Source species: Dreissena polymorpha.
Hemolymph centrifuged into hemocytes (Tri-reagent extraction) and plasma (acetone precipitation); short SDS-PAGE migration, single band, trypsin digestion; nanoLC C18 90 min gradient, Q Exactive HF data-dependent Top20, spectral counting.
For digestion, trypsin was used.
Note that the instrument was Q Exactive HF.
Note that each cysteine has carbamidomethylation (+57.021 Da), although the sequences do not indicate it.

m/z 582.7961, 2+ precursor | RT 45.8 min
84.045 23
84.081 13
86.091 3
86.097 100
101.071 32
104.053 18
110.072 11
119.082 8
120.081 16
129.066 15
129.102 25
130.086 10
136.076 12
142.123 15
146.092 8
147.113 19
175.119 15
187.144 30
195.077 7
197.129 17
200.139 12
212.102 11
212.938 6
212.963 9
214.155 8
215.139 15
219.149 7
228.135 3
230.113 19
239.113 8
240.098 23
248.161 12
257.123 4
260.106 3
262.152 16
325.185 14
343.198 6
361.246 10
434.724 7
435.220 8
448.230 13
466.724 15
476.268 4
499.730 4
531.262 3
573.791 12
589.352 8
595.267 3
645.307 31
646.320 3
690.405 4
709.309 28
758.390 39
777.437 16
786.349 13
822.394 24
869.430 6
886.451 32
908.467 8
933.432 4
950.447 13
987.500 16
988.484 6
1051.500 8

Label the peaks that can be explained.
175.12: y_1
262.15: y_2
448.23: y_3
595.27: y_4
709.31: y_5
822.39: y_6
950.45: y_7
1051.50: y_8
215.14: b_2
343.20: b_3
645.31: y_5-CH4SO
758.39: y_6-CH4SO
886.45: y_7-CH4SO
933.43: y_7-NH3
466.72: y_7-H2O^2
987.50: y_8-CH4SO
197.13: b_2-H2O
325.19: b_3-H2O
187.14: a_2
573.79: precursor-H2O^2
84.05: imm Q-NH3
86.10: imm L/I
101.07: imm Q
104.05: imm M

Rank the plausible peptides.
1. ITQLNM[+15.9949]WSR	firm

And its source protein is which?
Sushi, von Willebrand factor type A, EGF and pentraxin domain-containing protein 1 (DPMN_082738, A0A9D3Y9T2), residues 1542 to 1550 (shared; other genes: 1).